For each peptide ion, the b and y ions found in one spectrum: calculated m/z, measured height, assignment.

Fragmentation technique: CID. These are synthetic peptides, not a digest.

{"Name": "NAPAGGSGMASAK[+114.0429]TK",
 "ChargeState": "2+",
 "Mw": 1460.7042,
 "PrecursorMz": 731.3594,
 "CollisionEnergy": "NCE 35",
 "peak_mz": [248.160, 354.177, 490.298, 555.252, 561.336, 638.819, 648.367, 674.338, 719.405, 907.467, 994.499, 1051.520, 1108.542, 1179.579, 1214.558, 1276.631],
 "int": [0.01, 0.01, 0.03, 0.03, 0.01, 1.00, 0.04, 0.05, 0.04, 0.03, 0.01, 0.02, 0.04, 0.01, 0.01, 0.02],
 "label": ["y2", "b4", "y3", "b7", "y4", "y13++", "y5", "y14++", "y6", "y8", "y9", "y10", "y11", "y12", "b13", "y13"]}

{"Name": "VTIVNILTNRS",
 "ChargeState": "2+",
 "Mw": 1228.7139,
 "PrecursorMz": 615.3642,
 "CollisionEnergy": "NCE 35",
 "peak_mz": [262.151, 314.207, 376.194, 413.276, 477.242, 515.306, 527.319, 562.843, 565.830, 590.326, 640.403, 703.410, 753.487, 817.453, 854.535, 916.521, 1029.605],
 "int": [0.03, 0.03, 0.06, 0.09, 0.22, 0.04, 0.06, 1.00, 0.03, 0.25, 0.07, 0.06, 0.07, 0.25, 0.03, 0.10, 0.06],
 "label": ["y2", "b3", "y3", "b4", "y4", "y9++", "b5", "b10++", "y10++", "y5", "b6", "y6", "b7", "y7", "b8", "y8", "y9"]}

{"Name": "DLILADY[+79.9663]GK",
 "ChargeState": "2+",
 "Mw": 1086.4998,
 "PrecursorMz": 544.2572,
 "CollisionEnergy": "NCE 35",
 "peak_mz": [204.134, 229.118, 317.118, 342.202, 373.660, 430.202, 447.164, 455.286, 486.744, 526.324, 562.191, 633.228, 641.350, 746.312, 859.396, 884.380, 941.402],
 "int": [0.03, 0.18, 0.02, 0.29, 0.03, 0.16, 0.05, 0.22, 0.19, 1.00, 0.21, 0.45, 0.05, 0.62, 0.25, 0.04, 0.07],
 "label": ["y2", "b2", "y5++", "b3", "y6++", "y7++", "y3", "b4", "y8++", "b5", "y4", "y5", "b6", "y6", "y7", "b7", "b8"]}

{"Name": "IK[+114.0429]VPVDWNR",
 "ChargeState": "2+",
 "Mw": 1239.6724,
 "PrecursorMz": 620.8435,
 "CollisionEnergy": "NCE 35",
 "peak_mz": [289.162, 356.229, 383.727, 455.298, 475.241, 552.350, 564.301, 590.268, 651.419, 689.337, 766.446, 786.389, 885.458, 952.525],
 "int": [0.02, 0.16, 0.01, 0.49, 0.14, 0.02, 0.10, 0.24, 0.04, 0.02, 0.07, 1.00, 0.54, 0.02],
 "label": ["y2", "b2", "b6++", "b3", "y3", "b4", "y8++", "y4", "b5", "y5", "b6", "y6", "y7", "b7"]}

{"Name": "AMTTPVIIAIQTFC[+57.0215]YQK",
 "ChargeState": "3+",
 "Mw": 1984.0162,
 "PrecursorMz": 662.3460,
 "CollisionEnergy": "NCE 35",
 "peak_mz": [203.085, 275.171, 304.133, 405.180, 423.694, 438.235, 487.724, 502.233, 544.266, 579.784, 598.265, 601.301, 636.326, 692.868, 714.385, 745.334, 790.929, 827.470, 846.381, 891.977, 898.507, 957.497, 974.440, 1011.591, 1087.524, 1139.649, 1158.561, 1240.697],
 "int": [0.07, 0.03, 0.07, 0.07, 0.17, 0.20, 0.13, 0.07, 0.17, 0.37, 0.63, 0.17, 0.40, 0.07, 0.20, 0.43, 0.27, 0.27, 0.47, 1.00, 0.20, 0.07, 0.27, 0.07, 0.07, 0.07, 0.03, 0.13],
 "label": ["b2", "y2", "b3", "b4", "y6++", "y3", "y7++", "b5", "y8++", "y9++", "y4", "b6", "y10++", "y11++", "b7", "y5", "y13++", "b8", "y6", "y15++", "b9", "y16++", "y7", "b10", "y8", "b11", "y9", "b12"]}

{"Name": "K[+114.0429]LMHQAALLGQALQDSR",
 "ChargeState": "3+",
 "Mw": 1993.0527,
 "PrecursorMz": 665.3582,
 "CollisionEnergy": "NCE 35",
 "peak_mz": [244.138, 262.151, 377.178, 409.212, 412.216, 437.723, 447.734, 487.270, 494.265, 504.276, 505.237, 550.807, 560.818, 586.325, 589.329, 618.321, 621.844, 624.329, 653.358, 685.873, 689.358, 745.419, 752.387, 754.402, 809.448, 817.416, 819.923, 823.424, 866.962, 874.438, 876.465, 894.461, 910.478, 987.522, 1007.545, 1100.606, 1120.630, 1177.651],
 "int": [0.01, 0.08, 0.10, 0.03, 0.02, 0.06, 0.03, 0.05, 0.07, 0.26, 0.29, 0.02, 0.75, 0.02, 0.31, 0.39, 0.02, 0.01, 0.42, 0.01, 1.00, 0.38, 0.03, 0.03, 0.22, 0.10, 0.04, 0.01, 0.14, 0.40, 0.03, 0.03, 0.13, 0.05, 0.06, 0.01, 0.04, 0.02],
 "label": ["b3++", "y2", "y3", "y7++", "b6++", "y8++", "b7++", "b3", "y9++", "b8++", "y4", "y10++", "b9++", "y11++", "b10++", "y5", "y12++", "b4", "b11++", "y13++", "y6", "b13++", "b5", "y14++", "b14++", "y7", "y15++", "b6", "b15++", "y8", "y16++", "b7", "b16++", "y9", "b8", "y10", "b9", "b10"]}

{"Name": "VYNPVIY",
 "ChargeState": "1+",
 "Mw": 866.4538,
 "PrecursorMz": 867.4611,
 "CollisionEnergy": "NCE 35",
 "peak_mz": [295.165, 377.182, 474.235, 491.286, 573.303, 605.329, 686.387],
 "int": [0.02, 0.03, 0.03, 0.26, 0.16, 0.06, 1.00],
 "label": ["y2", "b3", "b4", "y4", "b5", "y5", "b6"]}

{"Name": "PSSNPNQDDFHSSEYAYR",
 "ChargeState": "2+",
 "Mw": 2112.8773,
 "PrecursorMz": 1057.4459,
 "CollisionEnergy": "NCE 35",
 "peak_mz": [338.182, 386.167, 409.219, 572.283, 580.262, 597.263, 620.255, 701.325, 707.287, 725.321, 759.318, 771.808, 788.357, 840.348, 853.340, 864.866, 875.389, 921.888, 955.375, 965.404, 970.390, 1008.920, 1012.448, 1102.444, 1159.517, 1239.503, 1274.544, 1326.535, 1389.571, 1413.567, 1517.629, 1542.609, 1631.672, 1705.672, 1728.725, 1776.710, 1842.768, 1939.773],
 "int": [0.06, 0.10, 0.07, 0.25, 0.03, 0.03, 0.01, 0.08, 0.04, 0.08, 0.01, 0.01, 0.25, 0.33, 0.01, 1.00, 0.64, 0.17, 0.29, 0.37, 0.06, 0.11, 0.57, 0.07, 0.71, 0.32, 0.67, 0.11, 0.27, 0.06, 0.14, 0.15, 0.12, 0.05, 0.54, 0.07, 0.01, 0.07],
 "label": ["y2", "b4", "y3", "y4", "y9++", "b6", "b11++", "y5", "b13++", "b7", "y12++", "b14++", "y6", "b8", "b15++", "y14++", "y7", "y15++", "b9", "y16++", "b17++", "y17++", "y8", "b10", "y9", "b11", "y10", "b12", "y11", "b13", "y12", "b14", "y13", "b15", "y14", "b16", "y15", "b17"]}